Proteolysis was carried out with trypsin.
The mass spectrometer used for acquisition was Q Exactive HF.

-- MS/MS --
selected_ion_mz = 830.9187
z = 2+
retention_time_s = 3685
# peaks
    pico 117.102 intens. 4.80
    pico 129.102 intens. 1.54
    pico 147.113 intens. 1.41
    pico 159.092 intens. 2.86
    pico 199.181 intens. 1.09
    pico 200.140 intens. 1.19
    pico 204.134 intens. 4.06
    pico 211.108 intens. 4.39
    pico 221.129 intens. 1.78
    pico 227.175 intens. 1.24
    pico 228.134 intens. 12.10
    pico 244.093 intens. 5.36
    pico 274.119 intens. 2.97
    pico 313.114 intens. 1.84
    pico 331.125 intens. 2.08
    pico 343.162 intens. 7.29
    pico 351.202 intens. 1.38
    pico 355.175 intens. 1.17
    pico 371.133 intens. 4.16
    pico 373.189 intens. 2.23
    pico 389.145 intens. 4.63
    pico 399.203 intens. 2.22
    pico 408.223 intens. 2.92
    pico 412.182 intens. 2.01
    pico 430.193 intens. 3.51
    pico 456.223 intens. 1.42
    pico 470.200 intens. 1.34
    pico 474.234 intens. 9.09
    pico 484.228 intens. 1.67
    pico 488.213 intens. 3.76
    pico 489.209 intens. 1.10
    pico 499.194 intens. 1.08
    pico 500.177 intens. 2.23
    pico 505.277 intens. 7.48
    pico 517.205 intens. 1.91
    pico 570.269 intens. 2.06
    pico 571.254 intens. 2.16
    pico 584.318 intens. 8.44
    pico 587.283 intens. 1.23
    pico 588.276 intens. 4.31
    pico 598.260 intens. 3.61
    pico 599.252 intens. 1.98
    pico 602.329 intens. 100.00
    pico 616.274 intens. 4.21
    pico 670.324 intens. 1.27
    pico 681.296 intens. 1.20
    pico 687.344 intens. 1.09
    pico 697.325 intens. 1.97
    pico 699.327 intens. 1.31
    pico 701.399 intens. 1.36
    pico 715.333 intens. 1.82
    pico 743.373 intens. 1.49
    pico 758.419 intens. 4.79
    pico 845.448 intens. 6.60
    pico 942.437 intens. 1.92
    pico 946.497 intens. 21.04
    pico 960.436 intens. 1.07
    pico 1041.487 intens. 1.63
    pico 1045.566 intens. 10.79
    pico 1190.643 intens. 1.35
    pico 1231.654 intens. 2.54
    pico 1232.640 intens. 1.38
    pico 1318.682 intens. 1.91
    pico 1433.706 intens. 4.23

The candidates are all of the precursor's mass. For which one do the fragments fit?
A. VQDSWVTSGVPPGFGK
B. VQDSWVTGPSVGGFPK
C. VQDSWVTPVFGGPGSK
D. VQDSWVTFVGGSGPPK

VQDSWVTSGVPPGFGK, labeled A.

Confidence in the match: confident, 99%
Fragment annotation:
m/z 129.102: y1-H2O
m/z 147.113: y1
m/z 159.092: immonium W
m/z 200.140: a2
m/z 204.134: y2
m/z 211.108: b2-NH3
m/z 228.134: b2
m/z 244.093: QD internal
m/z 274.119: SW internal
m/z 313.114: QDS-H2O internal
m/z 331.125: QDS internal
m/z 343.162: b3
m/z 351.202: y3
m/z 355.175: SWV-H2O internal
m/z 371.133: DSW-H2O internal
m/z 373.189: SWV internal
m/z 389.145: DSW internal
m/z 399.203: PPGF internal
m/z 408.223: y4
m/z 412.182: b4-H2O
m/z 430.193: b4
m/z 456.223: PPGFG internal
m/z 474.234: SWVT internal
m/z 488.213: DSWV internal
m/z 505.277: y5
m/z 517.205: QDSW internal
m/z 588.276: a5
m/z 598.260: b5-H2O
m/z 599.252: b5-NH3
m/z 602.329: y6
m/z 616.274: b5
m/z 687.344: a6
m/z 697.325: b6-H2O
m/z 701.399: y7
m/z 715.333: b6
m/z 758.419: y8
m/z 845.448: y9
m/z 942.437: b9-H2O
m/z 946.497: y10
m/z 960.436: b9
m/z 1045.566: y11
m/z 1231.654: y12
m/z 1318.682: y13
m/z 1433.706: y14